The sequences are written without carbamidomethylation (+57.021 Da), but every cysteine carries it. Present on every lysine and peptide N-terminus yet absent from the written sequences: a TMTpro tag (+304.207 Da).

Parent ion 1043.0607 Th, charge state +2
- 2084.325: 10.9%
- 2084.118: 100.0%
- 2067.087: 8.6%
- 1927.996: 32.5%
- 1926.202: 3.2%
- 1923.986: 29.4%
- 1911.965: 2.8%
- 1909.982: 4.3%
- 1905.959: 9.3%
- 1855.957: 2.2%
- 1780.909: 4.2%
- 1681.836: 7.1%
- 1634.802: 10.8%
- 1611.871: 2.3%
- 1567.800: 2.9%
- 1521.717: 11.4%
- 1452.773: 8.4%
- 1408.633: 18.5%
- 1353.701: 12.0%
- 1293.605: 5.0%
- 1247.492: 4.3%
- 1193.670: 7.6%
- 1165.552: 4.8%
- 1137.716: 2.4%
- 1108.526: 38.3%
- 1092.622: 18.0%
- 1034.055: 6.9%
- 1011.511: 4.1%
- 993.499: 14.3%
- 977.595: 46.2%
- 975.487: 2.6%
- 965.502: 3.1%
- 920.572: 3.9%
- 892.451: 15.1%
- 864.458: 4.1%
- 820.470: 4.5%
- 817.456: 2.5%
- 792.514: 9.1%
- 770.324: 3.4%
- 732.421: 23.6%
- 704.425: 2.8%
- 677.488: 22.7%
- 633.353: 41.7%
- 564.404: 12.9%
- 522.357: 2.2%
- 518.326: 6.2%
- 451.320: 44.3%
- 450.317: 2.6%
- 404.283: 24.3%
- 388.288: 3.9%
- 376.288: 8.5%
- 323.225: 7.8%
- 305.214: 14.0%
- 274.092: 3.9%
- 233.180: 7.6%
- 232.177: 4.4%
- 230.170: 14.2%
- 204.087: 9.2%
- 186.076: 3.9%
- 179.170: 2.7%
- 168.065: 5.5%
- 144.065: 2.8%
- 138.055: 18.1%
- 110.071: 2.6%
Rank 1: VNDVCTN(deam)GQDLIK
Match probability: 99%
PTMs: deamidation on N7; Chemical formula: C76[13C]14H151N19[15N]4O30S; Precursor mass error: -0.0 ppm; Bonds covered: 12 of 12; Observed mass: 2084.107 Da; Order not shown by the fragments: none
Ions assigned: [(305.21, "cleaved tag"), (376.29, "a1"), (404.28, "b1"), (451.32, "y1"), (518.33, "b2"), (564.40, "y2"), (633.35, "b3"), (677.49, "y3"), (704.43, "a4"), (732.42, "b4"), (792.51, "y4"), (864.46, "a5"), (892.45, "b5"), (920.57, "y5"), (965.50, "a6"), (975.49, "b6-H2O"), (977.60, "y6"), (993.50, "b6"), (1034.06, "precursor-H2O^2"), (1092.62, "y7"), (1108.53, "b7"), (1165.55, "b8"), (1193.67, "y8"), (1293.61, "b9"), (1353.70, "y9"), (1408.63, "b10"), (1452.77, "y10"), (1521.72, "b11"), (1567.80, "y11"), (1634.80, "b12"), (1681.84, "y12")]

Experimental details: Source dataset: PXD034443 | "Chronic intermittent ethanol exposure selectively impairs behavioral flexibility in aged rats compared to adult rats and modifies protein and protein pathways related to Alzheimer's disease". Sample from Rattus norvegicus. Experimental condition: material: hippocampus; time: aged (70 weeks old at start); tmt mix: ethanol gavage and water gavage rats; fraction: 18. The peptides come from proteins digested with trypsin. Spectra were acquired on Q Exactive HF.